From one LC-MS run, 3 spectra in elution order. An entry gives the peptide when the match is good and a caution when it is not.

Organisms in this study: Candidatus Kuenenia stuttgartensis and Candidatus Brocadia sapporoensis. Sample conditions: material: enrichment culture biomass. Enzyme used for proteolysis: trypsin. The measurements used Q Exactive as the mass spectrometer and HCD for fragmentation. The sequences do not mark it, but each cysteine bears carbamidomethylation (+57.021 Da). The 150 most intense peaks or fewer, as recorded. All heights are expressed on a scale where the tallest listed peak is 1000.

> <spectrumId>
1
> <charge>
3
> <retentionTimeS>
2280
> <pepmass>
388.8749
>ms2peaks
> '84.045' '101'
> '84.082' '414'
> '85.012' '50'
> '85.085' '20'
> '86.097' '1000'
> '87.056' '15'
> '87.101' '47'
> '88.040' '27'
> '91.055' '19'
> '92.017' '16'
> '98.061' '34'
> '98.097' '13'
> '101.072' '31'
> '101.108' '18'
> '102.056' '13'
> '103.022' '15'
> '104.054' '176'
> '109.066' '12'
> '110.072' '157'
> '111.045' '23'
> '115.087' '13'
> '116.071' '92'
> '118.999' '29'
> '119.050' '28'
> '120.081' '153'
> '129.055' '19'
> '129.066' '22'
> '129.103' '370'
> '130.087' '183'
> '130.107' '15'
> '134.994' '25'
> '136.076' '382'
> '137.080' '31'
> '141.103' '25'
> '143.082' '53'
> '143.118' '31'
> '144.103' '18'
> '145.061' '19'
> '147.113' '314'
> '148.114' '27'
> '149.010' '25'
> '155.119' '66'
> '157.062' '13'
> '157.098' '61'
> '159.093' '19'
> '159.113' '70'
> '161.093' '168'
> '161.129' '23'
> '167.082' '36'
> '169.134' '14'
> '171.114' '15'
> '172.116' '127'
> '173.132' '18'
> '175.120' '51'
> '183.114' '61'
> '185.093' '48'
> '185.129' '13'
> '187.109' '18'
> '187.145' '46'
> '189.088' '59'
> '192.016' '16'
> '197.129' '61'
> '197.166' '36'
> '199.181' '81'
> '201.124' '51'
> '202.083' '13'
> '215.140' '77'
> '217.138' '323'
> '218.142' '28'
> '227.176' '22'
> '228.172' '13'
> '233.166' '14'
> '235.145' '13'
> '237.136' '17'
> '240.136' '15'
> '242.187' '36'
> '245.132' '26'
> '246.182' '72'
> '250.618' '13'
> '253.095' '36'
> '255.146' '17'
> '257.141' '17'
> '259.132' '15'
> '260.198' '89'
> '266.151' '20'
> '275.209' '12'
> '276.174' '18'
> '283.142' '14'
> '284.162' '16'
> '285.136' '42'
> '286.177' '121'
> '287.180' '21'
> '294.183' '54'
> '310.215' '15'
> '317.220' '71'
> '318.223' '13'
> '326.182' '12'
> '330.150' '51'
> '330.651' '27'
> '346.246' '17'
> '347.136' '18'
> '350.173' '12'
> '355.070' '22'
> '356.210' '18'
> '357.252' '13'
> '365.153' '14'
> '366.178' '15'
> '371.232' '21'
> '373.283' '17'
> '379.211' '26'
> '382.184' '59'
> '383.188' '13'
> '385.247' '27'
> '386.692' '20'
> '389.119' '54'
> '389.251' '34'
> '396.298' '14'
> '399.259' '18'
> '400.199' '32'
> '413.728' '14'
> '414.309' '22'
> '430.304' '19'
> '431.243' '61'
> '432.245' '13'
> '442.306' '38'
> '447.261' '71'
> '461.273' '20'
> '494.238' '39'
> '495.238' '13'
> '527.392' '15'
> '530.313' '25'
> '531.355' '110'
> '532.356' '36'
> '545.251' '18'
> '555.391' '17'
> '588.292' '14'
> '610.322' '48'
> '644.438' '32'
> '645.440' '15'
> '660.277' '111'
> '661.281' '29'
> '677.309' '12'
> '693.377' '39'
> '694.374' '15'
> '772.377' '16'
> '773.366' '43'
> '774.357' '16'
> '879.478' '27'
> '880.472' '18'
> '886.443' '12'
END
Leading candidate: TSPSVYVHFK [95%]
Calculated monoisotopic mass: 1163.5975 Da; Matched intensity: 32%; Order not shown by the fragments: T1-S2, S4-V5
Explained peaks:
imm. K-NH3	84.082
imm. Y	136.076
y(1)-H2O	129.103
y(1)	147.113
y(1)-NH3	130.087
a(2)	161.093
imm. H	110.072
imm. F	120.081
y(3)	431.243
b(2)	189.088
y(2)	294.183
y(5)	693.377
internal-YVH	400.199
imm. Y+i	137.080
y(7)	879.478
y(4)	530.313
internal-PSV-H2O	266.151
imm. K-NH3+i	85.085
imm. K	101.108
y(2)-H2O	276.174
internal-PSV	284.162
y(1)-H2O+i	130.107
y(3)+i	432.245
y(8)^3	326.182
internal-SVY	350.173

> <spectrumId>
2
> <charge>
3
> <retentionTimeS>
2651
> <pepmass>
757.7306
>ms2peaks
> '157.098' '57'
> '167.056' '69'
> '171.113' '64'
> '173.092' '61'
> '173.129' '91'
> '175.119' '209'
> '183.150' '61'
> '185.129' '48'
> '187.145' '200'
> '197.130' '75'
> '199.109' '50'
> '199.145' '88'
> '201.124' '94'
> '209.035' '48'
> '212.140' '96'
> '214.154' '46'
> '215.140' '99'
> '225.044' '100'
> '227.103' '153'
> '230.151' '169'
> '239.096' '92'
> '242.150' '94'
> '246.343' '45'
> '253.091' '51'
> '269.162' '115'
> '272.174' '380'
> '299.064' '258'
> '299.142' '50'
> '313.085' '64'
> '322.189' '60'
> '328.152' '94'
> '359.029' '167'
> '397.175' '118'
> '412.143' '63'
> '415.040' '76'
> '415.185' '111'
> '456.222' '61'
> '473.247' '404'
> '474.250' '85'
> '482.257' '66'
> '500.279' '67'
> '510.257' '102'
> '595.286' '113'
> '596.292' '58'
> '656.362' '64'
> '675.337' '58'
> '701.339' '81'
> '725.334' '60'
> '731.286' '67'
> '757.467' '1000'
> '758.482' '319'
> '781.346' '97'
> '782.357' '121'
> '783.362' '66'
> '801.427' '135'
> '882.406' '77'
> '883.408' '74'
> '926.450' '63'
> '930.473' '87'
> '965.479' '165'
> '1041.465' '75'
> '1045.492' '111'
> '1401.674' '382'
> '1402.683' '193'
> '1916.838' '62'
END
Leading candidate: ITKPETSIPMKDESQIPNSR [90%]
Calculated monoisotopic mass: 2270.1576 Da; Matched intensity: 29%; Protein: Protein GrpE (grpE, Q1Q022); Position in protein: 39-58; Species: Kuenenia stuttgartiensis; Order not shown by the fragments: I1-T2, K3-I8, P9-K11, S14-I16, P17-S19
Explained peaks:
y(4)	473.247
y(12)	1401.674
y(1)	175.119
a(2)	187.145
y(12)+i	1402.683
y(7)	801.427
y(9)	1045.492
internal-PETS	415.185
b(2)	215.140
internal-PET	328.152
y(8)	930.473
y(4)+i	474.250
y(12)^2	701.339
b(2)-H2O	197.130
y(4)-NH3	456.222

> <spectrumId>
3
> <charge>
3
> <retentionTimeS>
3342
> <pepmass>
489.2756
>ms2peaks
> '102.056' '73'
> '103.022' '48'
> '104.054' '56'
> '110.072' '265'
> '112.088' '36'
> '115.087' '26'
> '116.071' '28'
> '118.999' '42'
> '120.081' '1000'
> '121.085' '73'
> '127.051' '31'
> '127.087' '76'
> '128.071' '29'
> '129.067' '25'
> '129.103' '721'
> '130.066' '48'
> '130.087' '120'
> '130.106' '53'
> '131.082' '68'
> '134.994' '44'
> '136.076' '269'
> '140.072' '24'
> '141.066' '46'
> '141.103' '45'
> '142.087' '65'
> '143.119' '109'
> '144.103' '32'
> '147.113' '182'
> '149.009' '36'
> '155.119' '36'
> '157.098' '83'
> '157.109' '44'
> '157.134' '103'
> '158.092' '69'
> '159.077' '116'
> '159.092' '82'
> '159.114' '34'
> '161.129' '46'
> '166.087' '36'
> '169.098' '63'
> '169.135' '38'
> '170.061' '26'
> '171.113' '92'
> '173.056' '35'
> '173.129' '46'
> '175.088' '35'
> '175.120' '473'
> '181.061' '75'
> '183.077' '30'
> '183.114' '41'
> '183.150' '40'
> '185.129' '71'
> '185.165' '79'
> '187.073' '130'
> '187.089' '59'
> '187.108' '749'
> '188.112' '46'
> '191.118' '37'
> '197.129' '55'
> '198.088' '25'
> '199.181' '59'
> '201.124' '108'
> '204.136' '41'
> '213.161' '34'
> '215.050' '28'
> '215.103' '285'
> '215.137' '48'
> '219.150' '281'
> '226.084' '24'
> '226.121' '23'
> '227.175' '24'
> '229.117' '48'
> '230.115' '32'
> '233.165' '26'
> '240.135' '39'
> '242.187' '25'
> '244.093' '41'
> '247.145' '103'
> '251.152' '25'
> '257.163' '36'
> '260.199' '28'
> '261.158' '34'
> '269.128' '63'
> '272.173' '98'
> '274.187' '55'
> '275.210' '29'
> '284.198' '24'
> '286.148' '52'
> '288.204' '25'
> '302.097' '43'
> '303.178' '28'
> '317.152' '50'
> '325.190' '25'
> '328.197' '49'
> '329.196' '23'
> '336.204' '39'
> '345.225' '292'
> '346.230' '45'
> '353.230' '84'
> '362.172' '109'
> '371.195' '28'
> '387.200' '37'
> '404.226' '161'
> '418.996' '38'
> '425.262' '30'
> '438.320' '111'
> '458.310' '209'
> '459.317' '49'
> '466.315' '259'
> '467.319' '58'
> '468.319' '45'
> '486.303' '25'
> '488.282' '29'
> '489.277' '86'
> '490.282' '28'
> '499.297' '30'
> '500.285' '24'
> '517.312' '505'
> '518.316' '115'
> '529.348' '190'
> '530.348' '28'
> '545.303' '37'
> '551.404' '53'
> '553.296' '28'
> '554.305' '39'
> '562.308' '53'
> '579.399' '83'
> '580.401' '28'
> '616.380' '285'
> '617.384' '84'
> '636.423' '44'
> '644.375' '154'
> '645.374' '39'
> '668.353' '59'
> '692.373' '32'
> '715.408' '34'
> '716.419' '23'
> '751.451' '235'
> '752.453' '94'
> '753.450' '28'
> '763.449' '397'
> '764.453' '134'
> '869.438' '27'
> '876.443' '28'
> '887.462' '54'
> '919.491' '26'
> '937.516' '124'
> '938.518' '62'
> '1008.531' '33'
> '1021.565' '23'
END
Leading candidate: unknown
Some peaks fit a peptide that may have been co-isolated: RPVILGDADAIAVR [z=3] - y(1) 175.120, y(2) 274.187, y(3) 345.225, b(3) 353.230, y(4) 458.310, b(4) 466.315, y(5) 529.348, b(5) 579.399, b(6) 636.423, y(6) 644.375, y(7) 715.408, b(7) 751.451, y(9) 887.462, b(9) 937.516